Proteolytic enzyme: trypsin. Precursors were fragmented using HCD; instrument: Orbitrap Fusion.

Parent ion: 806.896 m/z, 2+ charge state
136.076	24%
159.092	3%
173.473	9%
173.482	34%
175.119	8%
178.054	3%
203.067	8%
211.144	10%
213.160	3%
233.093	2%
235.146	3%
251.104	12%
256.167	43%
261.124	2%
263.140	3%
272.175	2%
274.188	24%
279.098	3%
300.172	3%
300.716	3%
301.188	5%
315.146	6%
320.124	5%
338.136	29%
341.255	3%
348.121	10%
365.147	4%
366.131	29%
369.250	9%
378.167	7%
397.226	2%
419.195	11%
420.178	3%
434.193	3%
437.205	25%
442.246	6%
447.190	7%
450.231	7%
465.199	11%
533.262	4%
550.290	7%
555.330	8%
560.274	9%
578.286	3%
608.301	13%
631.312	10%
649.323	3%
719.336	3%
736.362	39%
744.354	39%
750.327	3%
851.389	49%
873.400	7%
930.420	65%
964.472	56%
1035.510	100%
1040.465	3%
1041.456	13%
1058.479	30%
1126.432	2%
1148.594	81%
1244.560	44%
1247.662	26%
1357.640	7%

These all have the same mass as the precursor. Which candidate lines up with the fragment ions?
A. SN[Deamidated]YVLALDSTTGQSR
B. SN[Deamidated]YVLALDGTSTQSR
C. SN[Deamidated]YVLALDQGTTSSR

Final answer: C, SN[Deamidated]YVLALDQGTTSSR. Series b and y, matched ions: 12 for A, 12 for B and 14 for C.

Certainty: firm
Fragment assignments:
y10 1035.510
y11 1148.594
y9 964.472
y8 851.389
y7 736.362
b3 366.131
a3 338.136
y12 1247.662
a4 437.205
immonium Y 136.076
y6 608.301
int N[Deamidated]Y-CO 251.104
b4 465.199
b3-H2O 348.121
b6-H2O 631.312
b5-H2O 560.274
b2 203.067
y1 175.119
y4 450.231
int N[Deamidated]YV 378.167
b4-H2O 447.190
a5 550.290
int VL 213.160
y7-NH3 719.336
int YV 263.140
b5 578.286
int N[Deamidated]Y 279.098
int YV-CO 235.146
b6 649.323